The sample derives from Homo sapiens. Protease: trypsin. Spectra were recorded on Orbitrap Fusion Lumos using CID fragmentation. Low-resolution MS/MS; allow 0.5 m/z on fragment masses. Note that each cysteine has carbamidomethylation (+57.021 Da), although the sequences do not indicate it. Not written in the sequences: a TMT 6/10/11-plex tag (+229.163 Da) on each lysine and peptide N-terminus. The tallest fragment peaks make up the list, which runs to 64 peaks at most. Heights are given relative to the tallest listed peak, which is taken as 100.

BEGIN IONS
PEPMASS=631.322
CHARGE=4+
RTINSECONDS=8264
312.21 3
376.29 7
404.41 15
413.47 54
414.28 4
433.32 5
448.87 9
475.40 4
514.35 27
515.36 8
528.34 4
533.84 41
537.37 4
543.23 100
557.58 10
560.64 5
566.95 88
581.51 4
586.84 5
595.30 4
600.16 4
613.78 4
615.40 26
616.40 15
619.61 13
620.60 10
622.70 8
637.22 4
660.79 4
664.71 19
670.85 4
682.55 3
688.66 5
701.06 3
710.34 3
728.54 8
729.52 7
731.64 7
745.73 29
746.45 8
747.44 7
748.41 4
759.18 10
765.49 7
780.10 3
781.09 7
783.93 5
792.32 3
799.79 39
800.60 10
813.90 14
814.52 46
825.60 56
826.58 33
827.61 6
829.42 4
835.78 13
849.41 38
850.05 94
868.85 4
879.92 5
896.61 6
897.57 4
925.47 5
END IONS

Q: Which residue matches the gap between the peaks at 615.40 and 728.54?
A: Difference 113.14, in line with leucine or isoleucine (L/I) (residue mass 113.08).

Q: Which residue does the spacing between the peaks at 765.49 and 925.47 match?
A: The interval measures 159.98 and matches cysteine (C) with carbamidomethylation, residue mass 160.03.

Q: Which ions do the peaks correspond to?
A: 514.35 -> y4 | 615.40 -> y5 | 728.54 -> y6 | 825.60 -> y7 | 413.47 -> y7++ | 896.61 -> y8 | 448.87 -> y8++ | 799.79 -> y14++ | 765.49 -> b4 | 925.47 -> b5 | 745.73 -> b10++ | 813.90 -> b11++ | 543.23 -> b11+++ | 849.41 -> b12++ | 566.95 -> b12+++ | 515.36 -> y4 M+1 | 826.58 -> y7 M+1 | 897.57 -> y8 M+1

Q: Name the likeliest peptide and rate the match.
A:
1. TFWTCPHCGLHAPLTPLER | 99%

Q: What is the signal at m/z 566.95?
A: The peak at m/z 566.95 belongs to b12+++, i.e. the first 12 residues (TFWTCPHCGLHA), charge 3+.

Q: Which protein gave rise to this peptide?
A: Probable ATP-dependent RNA helicase DHX34 (DHX34, Q14147), residues 1065 to 1083.